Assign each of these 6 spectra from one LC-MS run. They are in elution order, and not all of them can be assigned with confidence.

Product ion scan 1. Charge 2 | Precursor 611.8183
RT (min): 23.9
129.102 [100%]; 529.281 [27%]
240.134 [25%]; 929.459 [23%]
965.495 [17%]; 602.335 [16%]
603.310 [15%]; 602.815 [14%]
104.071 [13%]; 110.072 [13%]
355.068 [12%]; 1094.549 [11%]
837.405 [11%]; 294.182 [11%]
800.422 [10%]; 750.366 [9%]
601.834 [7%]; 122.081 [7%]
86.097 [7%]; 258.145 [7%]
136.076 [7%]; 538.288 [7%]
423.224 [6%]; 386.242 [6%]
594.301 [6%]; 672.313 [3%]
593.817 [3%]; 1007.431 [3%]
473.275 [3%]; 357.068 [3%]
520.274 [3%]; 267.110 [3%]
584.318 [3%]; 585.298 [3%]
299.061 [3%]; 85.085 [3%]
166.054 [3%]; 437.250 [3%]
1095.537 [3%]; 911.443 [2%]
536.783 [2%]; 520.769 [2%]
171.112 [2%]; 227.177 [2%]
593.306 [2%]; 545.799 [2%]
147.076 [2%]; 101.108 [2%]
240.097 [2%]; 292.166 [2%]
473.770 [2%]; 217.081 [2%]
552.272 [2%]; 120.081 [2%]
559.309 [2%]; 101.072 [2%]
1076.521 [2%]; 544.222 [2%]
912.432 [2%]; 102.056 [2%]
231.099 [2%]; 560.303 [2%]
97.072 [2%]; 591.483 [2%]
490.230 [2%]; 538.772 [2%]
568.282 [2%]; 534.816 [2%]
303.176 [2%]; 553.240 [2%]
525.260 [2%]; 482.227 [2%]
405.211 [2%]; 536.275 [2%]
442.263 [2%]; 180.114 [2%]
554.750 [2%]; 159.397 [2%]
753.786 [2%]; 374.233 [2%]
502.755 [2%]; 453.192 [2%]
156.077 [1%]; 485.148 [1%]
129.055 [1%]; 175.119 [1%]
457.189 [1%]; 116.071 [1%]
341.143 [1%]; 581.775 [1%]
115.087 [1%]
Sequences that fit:
#1 KEKSPTEEKF (confidence 99%)
PTMs: none | Cleavages seen: 8 of 9 | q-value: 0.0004
Assigned peaks: 294.182 (y2), 423.224 (y3), 552.272 (y4), 750.366 (y6), 837.405 (y7), 965.495 (y8), 1094.549 (y9), 258.145 (b2), 386.242 (b3), 473.275 (b4), 800.422 (b7), 929.459 (b8), 529.281 (b9^2+), 405.211 (y3-H2O), 1076.521 (y9-H2O), 538.772 (y9-H2O^2+), 240.134 (b2-H2O), 911.443 (b8-H2O), 912.432 (b8-NH3), 520.274 (b9-H2O^2+), 520.769 (b9-NH3^2+), 101.108 (a1), 602.815 (p-H2O^2+), 603.310 (p-NH3^2+), 231.099 (int. TE), 102.056 (E immonium), 120.081 (F immonium)

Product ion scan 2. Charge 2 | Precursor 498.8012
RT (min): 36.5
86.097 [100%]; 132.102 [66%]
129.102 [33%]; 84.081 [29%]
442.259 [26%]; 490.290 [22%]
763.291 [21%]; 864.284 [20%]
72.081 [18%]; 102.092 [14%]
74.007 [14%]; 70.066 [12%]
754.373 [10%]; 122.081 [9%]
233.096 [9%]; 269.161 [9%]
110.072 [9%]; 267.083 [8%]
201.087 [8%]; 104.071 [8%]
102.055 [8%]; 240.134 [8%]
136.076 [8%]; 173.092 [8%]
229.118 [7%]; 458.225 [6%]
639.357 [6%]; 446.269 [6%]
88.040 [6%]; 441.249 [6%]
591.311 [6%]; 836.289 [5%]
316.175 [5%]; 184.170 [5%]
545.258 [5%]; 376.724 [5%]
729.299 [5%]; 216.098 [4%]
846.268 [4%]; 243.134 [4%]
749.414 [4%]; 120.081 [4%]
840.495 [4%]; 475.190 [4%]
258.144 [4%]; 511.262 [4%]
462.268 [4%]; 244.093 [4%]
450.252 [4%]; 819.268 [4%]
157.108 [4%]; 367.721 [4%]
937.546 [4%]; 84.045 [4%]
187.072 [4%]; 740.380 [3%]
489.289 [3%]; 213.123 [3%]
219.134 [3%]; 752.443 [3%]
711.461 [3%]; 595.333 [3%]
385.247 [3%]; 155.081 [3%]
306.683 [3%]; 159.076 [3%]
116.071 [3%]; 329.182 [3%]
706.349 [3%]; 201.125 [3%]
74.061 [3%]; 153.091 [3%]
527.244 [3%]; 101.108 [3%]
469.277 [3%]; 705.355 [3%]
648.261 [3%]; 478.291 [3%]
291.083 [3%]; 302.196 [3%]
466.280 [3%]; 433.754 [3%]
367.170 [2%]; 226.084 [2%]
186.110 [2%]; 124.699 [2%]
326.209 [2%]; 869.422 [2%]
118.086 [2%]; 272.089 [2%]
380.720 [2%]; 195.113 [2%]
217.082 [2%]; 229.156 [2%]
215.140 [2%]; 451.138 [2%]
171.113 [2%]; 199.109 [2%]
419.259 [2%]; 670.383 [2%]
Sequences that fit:
#1 REAVRPGVL (confidence 85%)
PTMs: none | Cleavages seen: 4 of 8 | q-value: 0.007
Assigned peaks: 132.102 (y1), 385.247 (y4), 711.461 (y7), 840.495 (y8), 306.683 (b5^2+), 595.333 (b5-NH3), 749.414 (b7-NH3), 490.290 (p-NH3^2+), 70.066 (P immonium), 72.081 (V immonium), 84.045 (E-H2O immonium), 86.097 (L/I immonium), 102.055 (E immonium)

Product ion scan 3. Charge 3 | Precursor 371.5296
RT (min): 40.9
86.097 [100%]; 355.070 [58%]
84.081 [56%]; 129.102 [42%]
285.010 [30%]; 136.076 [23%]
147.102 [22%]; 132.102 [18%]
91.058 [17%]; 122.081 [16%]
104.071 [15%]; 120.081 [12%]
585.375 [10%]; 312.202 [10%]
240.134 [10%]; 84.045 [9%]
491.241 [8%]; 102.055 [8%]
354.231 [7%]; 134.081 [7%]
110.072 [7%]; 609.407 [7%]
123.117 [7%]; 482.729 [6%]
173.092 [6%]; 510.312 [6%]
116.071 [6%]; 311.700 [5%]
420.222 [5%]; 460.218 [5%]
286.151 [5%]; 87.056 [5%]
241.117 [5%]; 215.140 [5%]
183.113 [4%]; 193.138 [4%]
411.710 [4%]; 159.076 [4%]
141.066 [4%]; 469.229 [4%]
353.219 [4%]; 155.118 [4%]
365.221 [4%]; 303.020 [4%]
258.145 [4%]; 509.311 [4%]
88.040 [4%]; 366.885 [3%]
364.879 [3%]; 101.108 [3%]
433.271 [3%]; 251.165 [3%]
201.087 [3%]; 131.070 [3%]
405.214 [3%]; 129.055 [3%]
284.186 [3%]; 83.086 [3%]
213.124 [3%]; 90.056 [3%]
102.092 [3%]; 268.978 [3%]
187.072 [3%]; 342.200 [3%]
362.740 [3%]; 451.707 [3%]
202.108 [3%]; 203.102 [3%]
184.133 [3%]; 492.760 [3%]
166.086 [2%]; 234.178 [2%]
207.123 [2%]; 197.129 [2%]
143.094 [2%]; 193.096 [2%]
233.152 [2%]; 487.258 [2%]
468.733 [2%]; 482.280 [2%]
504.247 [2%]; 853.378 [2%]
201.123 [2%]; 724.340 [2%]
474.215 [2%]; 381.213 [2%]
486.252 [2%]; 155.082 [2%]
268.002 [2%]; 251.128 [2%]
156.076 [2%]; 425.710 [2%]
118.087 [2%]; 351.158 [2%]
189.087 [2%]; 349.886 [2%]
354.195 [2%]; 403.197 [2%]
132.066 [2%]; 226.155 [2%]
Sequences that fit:
#1 KEFKNGYNL (confidence 70%)
Assigned peaks: 132.102 (y1), 258.145 (b2), 405.214 (b3), 491.241 (b8^2+), 240.134 (b2-H2O), 241.117 (b2-NH3), 425.710 (b7-NH3^2+), 482.729 (b8-NH3^2+), 101.108 (a1), 84.045 (E-H2O immonium), 84.081 (K-NH3 immonium), 86.097 (L/I immonium), 87.056 (N immonium), 102.055 (E immonium), 120.081 (F immonium), 136.076 (Y immonium)

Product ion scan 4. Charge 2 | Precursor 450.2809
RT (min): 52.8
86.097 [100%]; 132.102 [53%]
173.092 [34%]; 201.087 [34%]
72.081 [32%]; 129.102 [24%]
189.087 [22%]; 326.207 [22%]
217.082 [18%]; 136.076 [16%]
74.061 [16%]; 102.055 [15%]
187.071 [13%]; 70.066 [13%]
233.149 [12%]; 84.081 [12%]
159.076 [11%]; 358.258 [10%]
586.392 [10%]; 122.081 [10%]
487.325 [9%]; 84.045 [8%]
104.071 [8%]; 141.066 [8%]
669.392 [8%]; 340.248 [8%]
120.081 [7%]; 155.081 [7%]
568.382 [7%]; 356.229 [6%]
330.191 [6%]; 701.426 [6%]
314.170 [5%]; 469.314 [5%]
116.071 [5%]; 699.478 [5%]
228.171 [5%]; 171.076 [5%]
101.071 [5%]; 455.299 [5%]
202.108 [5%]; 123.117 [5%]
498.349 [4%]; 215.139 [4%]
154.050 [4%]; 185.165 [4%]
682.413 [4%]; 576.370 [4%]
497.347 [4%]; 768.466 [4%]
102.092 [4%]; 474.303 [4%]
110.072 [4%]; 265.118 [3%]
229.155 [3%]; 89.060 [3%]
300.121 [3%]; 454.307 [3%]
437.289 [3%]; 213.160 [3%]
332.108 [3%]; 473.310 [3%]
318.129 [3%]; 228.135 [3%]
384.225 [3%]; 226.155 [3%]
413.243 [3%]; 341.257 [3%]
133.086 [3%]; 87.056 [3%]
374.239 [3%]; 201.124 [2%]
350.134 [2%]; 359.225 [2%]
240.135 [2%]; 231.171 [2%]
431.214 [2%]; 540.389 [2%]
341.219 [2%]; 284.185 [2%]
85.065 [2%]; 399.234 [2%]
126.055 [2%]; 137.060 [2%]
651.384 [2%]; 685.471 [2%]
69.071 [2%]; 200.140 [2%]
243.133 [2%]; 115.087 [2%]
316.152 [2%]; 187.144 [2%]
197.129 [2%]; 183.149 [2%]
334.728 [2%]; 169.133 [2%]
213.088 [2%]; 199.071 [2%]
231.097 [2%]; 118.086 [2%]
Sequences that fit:
#1 AEIVKQVI (confidence 99%)
PTMs: none | Cleavages seen: 6 of 7 | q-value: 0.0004
Assigned peaks: 132.102 (y1), 231.171 (y2), 359.225 (y3), 487.325 (y4), 586.392 (y5), 699.478 (y6), 201.087 (b2), 314.170 (b3), 413.243 (b4), 669.392 (b6), 768.466 (b7), 213.160 (y2-H2O), 341.219 (y3-H2O), 469.314 (y4-H2O), 651.384 (b6-H2O), 173.092 (a2), 341.257 (int. IVK), 356.229 (int. VKQ), 455.299 (int. VKQV), 72.081 (V immonium), 84.045 (E-H2O immonium), 84.081 (K-NH3 immonium), 86.097 (L/I immonium), 101.071 (Q immonium), 102.055 (E immonium)

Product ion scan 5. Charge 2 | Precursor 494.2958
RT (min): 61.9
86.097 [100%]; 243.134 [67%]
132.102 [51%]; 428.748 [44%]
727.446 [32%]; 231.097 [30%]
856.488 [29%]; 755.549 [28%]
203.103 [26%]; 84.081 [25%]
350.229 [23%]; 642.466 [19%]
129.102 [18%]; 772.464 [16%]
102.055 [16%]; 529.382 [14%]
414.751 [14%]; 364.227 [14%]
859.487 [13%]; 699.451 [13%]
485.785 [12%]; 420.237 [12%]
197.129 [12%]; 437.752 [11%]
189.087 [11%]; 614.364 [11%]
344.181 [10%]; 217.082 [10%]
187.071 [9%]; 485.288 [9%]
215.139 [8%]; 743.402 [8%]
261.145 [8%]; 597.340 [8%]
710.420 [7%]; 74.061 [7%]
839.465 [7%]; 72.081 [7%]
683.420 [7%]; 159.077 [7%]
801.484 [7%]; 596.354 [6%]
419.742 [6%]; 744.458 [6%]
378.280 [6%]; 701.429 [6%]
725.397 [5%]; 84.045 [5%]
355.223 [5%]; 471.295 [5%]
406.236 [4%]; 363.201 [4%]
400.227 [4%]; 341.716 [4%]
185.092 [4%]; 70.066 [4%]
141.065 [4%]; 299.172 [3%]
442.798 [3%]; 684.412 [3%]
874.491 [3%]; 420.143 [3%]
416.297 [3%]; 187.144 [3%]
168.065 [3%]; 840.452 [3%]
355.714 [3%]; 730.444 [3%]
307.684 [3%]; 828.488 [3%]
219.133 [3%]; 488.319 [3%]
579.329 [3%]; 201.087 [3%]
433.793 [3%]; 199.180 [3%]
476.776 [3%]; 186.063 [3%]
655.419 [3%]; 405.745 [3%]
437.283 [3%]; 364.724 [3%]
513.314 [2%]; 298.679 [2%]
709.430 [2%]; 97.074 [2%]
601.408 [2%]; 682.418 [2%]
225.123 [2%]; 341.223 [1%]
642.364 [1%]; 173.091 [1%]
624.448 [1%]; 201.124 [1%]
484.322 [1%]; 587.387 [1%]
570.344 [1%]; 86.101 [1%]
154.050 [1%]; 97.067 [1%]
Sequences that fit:
#1 KDRLTIEL (confidence 99%)
PTMs: none | Cleavages seen: 7 of 7 | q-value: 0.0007
Assigned peaks: 132.102 (y1), 261.145 (y2), 744.458 (y6), 859.487 (y7), 400.227 (b3), 513.314 (b4), 614.364 (b5), 307.684 (b5^2+), 727.446 (b6), 364.227 (b6^2+), 856.488 (b7), 428.748 (b7^2+), 243.134 (y2-H2O), 570.344 (y5-H2O), 596.354 (b5-H2O), 597.340 (b5-NH3), 298.679 (b5-H2O^2+), 299.172 (b5-NH3^2+), 709.430 (b6-H2O), 710.420 (b6-NH3), 355.223 (b6-H2O^2+), 355.714 (b6-NH3^2+), 839.465 (b7-NH3), 419.742 (b7-H2O^2+), 420.237 (b7-NH3^2+), 699.451 (a6), 828.488 (a7), 485.288 (p-H2O^2+), 485.785 (p-NH3^2+), 187.144 (int. LT-CO), 197.129 (int. LT-H2O), 215.139 (int. LT), 484.322 (int. RLTI), 74.061 (T immonium), 84.045 (E-H2O immonium), 84.081 (K-NH3 immonium), 86.097 (L/I immonium), 102.055 (E immonium)
Another precursor seems to contribute: TELLIRKL [z=2] - 231.097 (b2), 344.181 (b3), 416.297 (y3), 529.382 (y4), 642.466 (y5), 755.549 (y6)

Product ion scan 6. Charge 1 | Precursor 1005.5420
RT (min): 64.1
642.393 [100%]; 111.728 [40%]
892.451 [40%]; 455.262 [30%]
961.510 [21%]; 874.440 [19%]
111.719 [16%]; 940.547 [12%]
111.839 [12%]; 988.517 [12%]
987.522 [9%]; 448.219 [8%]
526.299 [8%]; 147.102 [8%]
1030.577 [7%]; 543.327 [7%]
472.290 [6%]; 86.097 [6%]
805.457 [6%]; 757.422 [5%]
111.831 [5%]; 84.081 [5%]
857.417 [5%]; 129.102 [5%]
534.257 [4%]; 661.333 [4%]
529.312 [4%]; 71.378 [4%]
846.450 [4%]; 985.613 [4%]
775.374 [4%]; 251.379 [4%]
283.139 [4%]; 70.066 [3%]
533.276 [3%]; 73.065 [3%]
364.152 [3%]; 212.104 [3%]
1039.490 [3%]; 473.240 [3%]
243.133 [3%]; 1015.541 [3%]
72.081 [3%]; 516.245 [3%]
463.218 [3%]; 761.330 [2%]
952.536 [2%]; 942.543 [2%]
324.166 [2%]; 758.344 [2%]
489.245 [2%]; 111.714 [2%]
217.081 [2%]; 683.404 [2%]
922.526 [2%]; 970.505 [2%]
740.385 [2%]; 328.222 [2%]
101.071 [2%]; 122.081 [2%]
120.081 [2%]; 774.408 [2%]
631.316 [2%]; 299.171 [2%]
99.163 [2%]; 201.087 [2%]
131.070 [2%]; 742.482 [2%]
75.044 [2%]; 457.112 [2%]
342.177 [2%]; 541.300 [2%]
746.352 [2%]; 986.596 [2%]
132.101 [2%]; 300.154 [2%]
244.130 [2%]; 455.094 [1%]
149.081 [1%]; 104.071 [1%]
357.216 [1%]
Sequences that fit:
#1 TFDVAPSRL (confidence 99%)
PTMs: none | Cleavages seen: 6 of 8 | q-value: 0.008
Assigned peaks: 132.101 (y1), 472.290 (y4), 543.327 (y5), 642.393 (y6), 757.422 (y7), 364.152 (b3), 463.218 (b4), 534.257 (b5), 631.316 (b6), 874.440 (b8), 455.262 (y4-NH3), 526.299 (y5-NH3), 740.385 (y7-NH3), 516.245 (b5-H2O), 857.417 (b8-NH3), 846.450 (a8), 987.522 (p-H2O), 988.517 (p-NH3), 70.066 (P immonium), 72.081 (V immonium), 86.097 (L/I immonium), 120.081 (F immonium)

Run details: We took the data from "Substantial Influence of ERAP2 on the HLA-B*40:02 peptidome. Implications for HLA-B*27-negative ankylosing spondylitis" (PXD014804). Sample organism: Homo sapiens. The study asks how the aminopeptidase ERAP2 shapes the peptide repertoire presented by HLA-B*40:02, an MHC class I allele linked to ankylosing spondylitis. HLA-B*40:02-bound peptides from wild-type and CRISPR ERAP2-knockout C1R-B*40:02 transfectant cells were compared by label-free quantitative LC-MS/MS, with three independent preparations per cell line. Experimental condition: strain: HMy2.C1R transfected with HLA-B*40:02; material: B lymphoblastoid cells; extract: HLA class I-bound peptides (W6/32 immunoaffinity, acid elution). Note that the peptides were measured with no protease digestion. Setup: Q Exactive, HCD.